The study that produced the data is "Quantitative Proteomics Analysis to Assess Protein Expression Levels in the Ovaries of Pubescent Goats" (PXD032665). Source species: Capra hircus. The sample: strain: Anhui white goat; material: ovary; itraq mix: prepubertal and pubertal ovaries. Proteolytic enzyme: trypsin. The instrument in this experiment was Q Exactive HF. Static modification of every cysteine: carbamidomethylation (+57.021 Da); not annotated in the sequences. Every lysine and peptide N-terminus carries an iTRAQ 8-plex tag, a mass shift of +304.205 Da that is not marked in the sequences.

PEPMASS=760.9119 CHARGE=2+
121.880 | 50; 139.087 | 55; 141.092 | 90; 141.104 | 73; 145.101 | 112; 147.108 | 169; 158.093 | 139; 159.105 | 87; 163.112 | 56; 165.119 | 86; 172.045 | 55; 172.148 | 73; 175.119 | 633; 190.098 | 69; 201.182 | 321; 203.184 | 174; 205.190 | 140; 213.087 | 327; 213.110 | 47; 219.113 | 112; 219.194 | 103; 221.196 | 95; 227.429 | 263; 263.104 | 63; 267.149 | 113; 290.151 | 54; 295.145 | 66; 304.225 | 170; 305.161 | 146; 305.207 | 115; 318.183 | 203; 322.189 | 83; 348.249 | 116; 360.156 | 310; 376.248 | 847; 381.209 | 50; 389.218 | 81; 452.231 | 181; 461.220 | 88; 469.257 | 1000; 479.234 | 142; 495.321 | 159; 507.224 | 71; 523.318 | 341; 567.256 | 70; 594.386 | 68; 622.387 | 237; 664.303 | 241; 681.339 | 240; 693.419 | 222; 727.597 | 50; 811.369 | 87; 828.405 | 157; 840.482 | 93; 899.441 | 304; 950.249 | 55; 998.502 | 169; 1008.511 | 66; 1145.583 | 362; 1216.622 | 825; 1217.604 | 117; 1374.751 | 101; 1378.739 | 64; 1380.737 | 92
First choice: AFVAFPDFFR
Confidence: 99%
Mods: only the fixed ones
Chemical formula: C69[13C]7H105N16[15N]O16
Mass error: -2.5 ppm
Matched intensity: 63%
Order not fixed by the main ion series: P6-D7
Peak assignments: y3 (469.257), b1 (376.248), y1 (175.119), y9 (1145.583), b2 (523.318), int(PD) (213.087), int(FPD) (360.156), y7 (899.441), y5-17 (664.303), y5 (681.339), b3 (622.387), b4 (693.419), int(FVA) (318.183), y3-17 (452.231), y8 (998.502), a2 (495.321), y6 (828.405), y2-17 (305.161), y1-17 (158.093), a1 (348.249), int(FF-28) (267.149), int(AF) (219.113), b5 (840.482), y6-17 (811.369), y2 (322.189), int(FPDF) (507.224), y4-17 (567.256), a3 (594.386), int(FF) (295.145), int(DF) (263.104)